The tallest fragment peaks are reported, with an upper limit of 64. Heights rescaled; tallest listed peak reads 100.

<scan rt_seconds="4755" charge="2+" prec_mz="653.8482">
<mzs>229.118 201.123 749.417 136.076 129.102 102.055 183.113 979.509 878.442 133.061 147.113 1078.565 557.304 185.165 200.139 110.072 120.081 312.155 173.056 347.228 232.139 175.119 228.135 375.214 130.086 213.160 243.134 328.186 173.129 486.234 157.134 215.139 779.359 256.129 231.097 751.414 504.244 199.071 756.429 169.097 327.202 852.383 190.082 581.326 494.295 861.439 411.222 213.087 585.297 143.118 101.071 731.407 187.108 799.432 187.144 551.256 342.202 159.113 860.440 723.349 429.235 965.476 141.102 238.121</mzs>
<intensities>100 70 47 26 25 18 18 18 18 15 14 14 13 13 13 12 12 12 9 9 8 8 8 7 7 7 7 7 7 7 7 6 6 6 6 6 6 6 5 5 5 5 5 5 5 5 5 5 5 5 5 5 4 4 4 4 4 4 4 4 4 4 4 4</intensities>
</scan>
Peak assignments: 229.118 is b2 | 201.123 is a2 | 749.417 is y7 | 129.102 is y1-H2O | 102.055 is imm E | 979.509 is y9 | 147.113 is y1 | 1078.565 is y10 | 120.081 is imm F | 347.228 is y3 | 375.214 is y7++ | 130.086 is y1-NH3 | 328.186 is b3 | 256.129 is internal PAS | 231.097 is internal TE | 504.244 is internal PASFT | 169.097 is internal PA | 581.326 is y5 | 494.295 is y4 | 861.439 is y8-NH3 | 411.222 is b4-H2O | 213.087 is internal TE-H2O | 731.407 is y7-H2O | 429.235 is b4 | 141.102 is internal PA-CO
Candidates:
- VEVTEPASFTVK	almost certain
Modified residues: none
Error: +0.2 ppm
Share of listed intensity explained: 57%
Backbone bonds with an ion: 8 of 11
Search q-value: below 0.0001
Neutral mass: 1305.682 Da
Order not shown by the fragments: V1-E2, P6-A7, T10-V11

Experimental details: The sample was obtained from Glycine max. Conditions of this sample: material: leaf; setting: growth chamber, vermiculite; time: 28 days after planting. The digestion used trypsin. MS used: Q Exactive HF.